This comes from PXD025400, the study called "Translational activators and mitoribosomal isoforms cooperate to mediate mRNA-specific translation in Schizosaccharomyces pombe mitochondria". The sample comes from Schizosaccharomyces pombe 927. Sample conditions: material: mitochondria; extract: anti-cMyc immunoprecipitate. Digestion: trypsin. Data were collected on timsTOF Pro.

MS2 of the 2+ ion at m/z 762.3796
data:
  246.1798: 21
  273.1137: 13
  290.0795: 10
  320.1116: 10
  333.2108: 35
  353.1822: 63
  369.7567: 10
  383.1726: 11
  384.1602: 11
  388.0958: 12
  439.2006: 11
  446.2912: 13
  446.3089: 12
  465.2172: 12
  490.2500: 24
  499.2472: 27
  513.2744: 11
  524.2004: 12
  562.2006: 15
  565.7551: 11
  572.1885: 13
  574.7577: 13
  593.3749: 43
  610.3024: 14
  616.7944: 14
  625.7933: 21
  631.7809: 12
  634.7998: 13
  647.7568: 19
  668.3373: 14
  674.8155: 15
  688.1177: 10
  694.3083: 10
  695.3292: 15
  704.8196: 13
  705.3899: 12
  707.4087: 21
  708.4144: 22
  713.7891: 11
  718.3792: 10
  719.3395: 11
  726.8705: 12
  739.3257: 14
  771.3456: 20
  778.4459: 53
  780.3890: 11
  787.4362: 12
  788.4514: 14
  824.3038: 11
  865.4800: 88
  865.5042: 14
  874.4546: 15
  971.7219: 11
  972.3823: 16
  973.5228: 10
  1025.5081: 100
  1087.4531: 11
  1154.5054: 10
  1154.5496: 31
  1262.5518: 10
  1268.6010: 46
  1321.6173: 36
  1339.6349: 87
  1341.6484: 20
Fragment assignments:
246.1798 → y2 +VK
333.2108 → y3 +S
446.2912 → y4 +I
593.3749 → y5 +F
707.4087 → y6 +N
778.4459 → y7 +A
865.4800 → y8 +S
1025.5081 → y9 +C(cam)
1154.5496 → y10 +E
1268.6010 → y11 +N
634.7998 → y11++
1339.6349 → y12 +A
726.8705 → y13++ +I
499.2472 → b5
625.7933 → y11-H2O++
1321.6173 → y12-H2O
353.1822 → b4-NH3
290.0795 → EC(cam) internal
Hits:
#1 AIANEC(cam)SANFISVK, probability 99%
Mods: carbamidomethylation on C6
Bond coverage: 12 of 13
Species: Schizosaccharomyces pombe
Residues the ladder does not order: V13-K14